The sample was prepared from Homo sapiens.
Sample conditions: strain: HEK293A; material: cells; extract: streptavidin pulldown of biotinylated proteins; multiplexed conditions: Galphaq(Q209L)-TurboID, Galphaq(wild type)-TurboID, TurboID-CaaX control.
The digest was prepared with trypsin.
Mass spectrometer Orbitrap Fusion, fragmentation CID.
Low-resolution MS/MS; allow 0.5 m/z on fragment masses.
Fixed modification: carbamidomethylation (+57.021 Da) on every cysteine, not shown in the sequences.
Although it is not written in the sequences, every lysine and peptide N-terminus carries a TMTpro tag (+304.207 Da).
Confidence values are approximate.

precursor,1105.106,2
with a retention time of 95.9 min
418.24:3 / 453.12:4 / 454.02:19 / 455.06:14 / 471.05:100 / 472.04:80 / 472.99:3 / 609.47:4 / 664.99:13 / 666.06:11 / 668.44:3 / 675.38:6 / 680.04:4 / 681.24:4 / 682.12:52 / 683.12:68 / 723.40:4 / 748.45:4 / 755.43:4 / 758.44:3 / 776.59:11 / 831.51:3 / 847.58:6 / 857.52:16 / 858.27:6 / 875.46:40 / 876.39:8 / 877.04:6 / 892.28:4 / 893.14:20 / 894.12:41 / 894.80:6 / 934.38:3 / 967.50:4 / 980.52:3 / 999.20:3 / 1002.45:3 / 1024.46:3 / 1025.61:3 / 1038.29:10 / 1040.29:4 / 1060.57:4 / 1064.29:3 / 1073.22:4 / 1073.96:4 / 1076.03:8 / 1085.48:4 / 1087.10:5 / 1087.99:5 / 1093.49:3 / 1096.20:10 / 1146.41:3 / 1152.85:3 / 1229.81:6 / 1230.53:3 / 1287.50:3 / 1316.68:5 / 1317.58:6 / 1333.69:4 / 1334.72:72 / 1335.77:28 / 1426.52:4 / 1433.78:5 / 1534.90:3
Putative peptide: LEQTVPGAEEQNTGK
Conf.: secure
Modifications: only the fixed ones | Chemical formula: C82[13C]14H159N21[15N]4O33 | Monoisotopic mass: 2208.1883 Da | Intensity explained: 30% | Bond coverage: 7 of 14 | Source protein: Phosphatase and actin regulator 2 (PHACTR2, O75167) | Observed mass: 2208.197 Da | Order not shown by the fragments: E2-Q3, P6-E9, E10-Q11, T13-K15
Fragment annotation:
* 1334.72 = y_10
* 875.46 = b_5
* 1335.77 = y_10+i
* 857.52 = b_5-H2O
* 776.59 = b_4
* 1096.20 = precursor-H2O^2
* 876.39 = b_5+i
* 675.38 = b_3
* 1229.81 = b_9
* 847.58 = a_5
* 1316.68 = y_10-H2O
* 1433.78 = y_11
* 609.47 = y_3
* 723.40 = y_4
* 748.45 = a_4
* 758.44 = b_4-H2O
* 1534.90 = y_12
* 980.52 = y_6
* 418.24 = b_1